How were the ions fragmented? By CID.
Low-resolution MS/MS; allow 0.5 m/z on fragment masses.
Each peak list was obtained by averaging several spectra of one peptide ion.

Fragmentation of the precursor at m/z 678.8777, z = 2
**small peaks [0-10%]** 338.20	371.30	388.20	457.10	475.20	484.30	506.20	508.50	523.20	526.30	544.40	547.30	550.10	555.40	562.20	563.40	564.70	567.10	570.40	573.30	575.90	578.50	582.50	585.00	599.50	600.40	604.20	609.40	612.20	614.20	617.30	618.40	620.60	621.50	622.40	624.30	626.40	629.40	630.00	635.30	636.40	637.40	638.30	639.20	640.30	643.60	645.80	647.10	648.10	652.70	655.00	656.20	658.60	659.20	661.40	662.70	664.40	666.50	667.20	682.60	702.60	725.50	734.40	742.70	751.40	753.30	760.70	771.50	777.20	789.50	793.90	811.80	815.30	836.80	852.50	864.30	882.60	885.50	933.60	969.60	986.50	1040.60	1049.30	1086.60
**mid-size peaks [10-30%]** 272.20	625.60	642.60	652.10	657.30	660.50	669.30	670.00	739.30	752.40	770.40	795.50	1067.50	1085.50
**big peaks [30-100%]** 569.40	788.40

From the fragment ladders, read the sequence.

The precursor m/z of 678.8777 at charge 2+ translates to a neutral mass of 1355.741 Da.

y series, reading in from the C-terminus, initial value water plus a proton (19.018):
y2 272.20: +253.18 = possibly P + R (order not shown)
y3 371.30: +99.10 = V
y5 569.40: +198.10 = possibly P + T, or V + V (order not shown)
y7 795.50: +226.10 = possibly E + P, or L/I + L/I (order not shown)
y8 882.60: +87.10 = S
y10 1040.60: +158.00 = possibly A + S, or G + T (order not shown)
The gap from the last y ion to the whole peptide (MH+) is 316.15, which corresponds to an unresolved gap

For the b series, read from the N-terminus and start from a proton (1.007):
b? 388.20: +387.19 = an unresolved gap
b? 562.20: +174.00 = possibly A + C, or S + S (order not shown)
b? 788.40: +226.20 = possibly E + P, or L/I + L/I (order not shown)
b? 885.50: +97.10 = P
b? 986.50: +101.00 = T
b? 1085.50: +99.00 = V
MH+ less water exceeds the last b ion by 253.24, corresponding to possibly P + R (order not shown)

The complement of y 1040.60 lies 71.04 from b 388.20: A
The complement of y 882.60 lies 86.96 from b 388.20: S

These steps get as far as [gap 316.15]ASS[gap 226.20]PTV[gap 253.18], leaving the gaps open.

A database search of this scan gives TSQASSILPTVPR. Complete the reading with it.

The gap of 316.15 is TSQ, calculated 316.138.
The gap of 226.20 is IL, calculated 226.168.
The gap of 253.18 is PR, calculated 253.154.
Total: 1355.741 Da calculated, 1355.741 Da from the precursor.

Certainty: 99%
Explained peaks:
272.20: y2
371.30: y3
569.40: y5
795.50: y7
882.60: y8
1040.60: y10
388.20: b4
562.20: b6
788.40: b8
885.50: b9
986.50: b10
1085.50: b11
664.40: y6-H2O
657.30: b7-H2O
770.40: b8-H2O
1067.50: b11-H2O
670.00: precursor-H2O++
570.40: y5 isotope
789.50: b8 isotope
1086.60: b11 isotope